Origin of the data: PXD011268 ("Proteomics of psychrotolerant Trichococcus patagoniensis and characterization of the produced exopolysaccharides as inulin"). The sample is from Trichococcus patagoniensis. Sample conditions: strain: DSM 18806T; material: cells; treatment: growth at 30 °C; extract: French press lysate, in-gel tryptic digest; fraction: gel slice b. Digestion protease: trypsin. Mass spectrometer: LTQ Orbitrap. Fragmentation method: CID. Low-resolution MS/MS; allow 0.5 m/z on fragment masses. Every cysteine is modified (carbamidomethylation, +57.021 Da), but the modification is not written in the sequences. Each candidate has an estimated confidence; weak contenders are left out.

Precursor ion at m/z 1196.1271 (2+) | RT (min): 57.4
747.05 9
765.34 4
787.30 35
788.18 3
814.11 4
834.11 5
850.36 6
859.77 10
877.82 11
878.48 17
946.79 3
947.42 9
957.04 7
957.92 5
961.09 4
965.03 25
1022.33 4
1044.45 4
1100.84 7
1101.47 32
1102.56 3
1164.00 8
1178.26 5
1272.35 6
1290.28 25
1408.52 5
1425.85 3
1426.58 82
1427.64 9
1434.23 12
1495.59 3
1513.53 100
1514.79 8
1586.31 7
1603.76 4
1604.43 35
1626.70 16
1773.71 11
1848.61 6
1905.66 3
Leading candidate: ELDLFM(+15.99)ISPEVGSGLPFWLPK - 99%
Intensity explained: 83% | Backbone bonds with an ion: 9 of 20 | Protein: Threonine--tRNA ligase (thrS, A0A2T5IQX5) | Protein positions: 249-269 | Species: Trichococcus patagoniensis | Order taken from the database: E1-L4, P9-V11, G12-S13, G14-L15, P16-F17, W18-K21
Annotated peaks: b6-18 (747.05); b6 (765.34); y6 (787.30); y6 13C (788.18); a7 (850.36); y16-18^2 or b7 (878.48); b8-18 (947.42); y17^2 (961.09); b8 (965.03); y10 (1101.47); y10 13C (1102.56); b11-18 (1272.35); b11 (1290.28); y13-18 (1408.52); y13 (1426.58); y13 13C (1427.64); b13 (1434.23); y14-18 (1495.59); y14 (1513.53); b15 (1604.43); y15 (1626.70); y16 (1773.71); b17 (1848.61)